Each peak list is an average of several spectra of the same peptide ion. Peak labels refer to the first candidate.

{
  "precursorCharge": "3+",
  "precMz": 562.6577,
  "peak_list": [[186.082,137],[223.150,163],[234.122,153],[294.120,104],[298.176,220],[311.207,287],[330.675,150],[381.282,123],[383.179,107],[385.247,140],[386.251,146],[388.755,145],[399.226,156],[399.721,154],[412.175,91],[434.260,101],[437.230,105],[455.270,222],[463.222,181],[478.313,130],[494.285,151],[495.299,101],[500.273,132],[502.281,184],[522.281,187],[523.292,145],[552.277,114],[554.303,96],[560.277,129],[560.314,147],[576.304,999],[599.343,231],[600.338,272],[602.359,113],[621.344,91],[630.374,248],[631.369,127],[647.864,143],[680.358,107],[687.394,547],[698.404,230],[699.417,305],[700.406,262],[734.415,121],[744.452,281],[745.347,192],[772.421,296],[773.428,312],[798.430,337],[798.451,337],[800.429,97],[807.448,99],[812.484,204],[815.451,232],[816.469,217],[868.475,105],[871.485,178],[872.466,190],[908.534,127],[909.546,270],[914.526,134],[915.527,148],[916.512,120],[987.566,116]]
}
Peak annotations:
| m/z | ion |
|---|---|
| 630.37 | y6+ |
| 687.39 | y7+ +G |
| 815.45 | y8+ +Q |
| 914.53 | y9+ +V |
| 463.22 | b4+ |
| 576.30 | b5+ +L |
| 772.42 | b7+ +PV |
| 871.49 | b8+ +V |
| 500.27 | b9++ +Q |
| 798.43 | y8-NH3+ |
| 399.23 | y8-H2O++ |
| 399.72 | y8-NH3++ |
| 647.86 | b13-NH3++ |
| 223.15 | a2+ |
| 522.28 | int PDLPV |
| 621.34 | int PDLPVV |
| 631.37 | y6+ isotope |
| 915.53 | y9+ isotope |
ID: LHPDLPVVQGLAAEVK
Certainty: strong
Modified residues: none
Formula: C77H128N20O22
Theoretical neutral mass: 1684.9512 Da
Residues whose order the peaks leave open: L1-D4, P6-V7, L11-K16

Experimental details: Material from Zea mays was analysed. Frag. method: CID.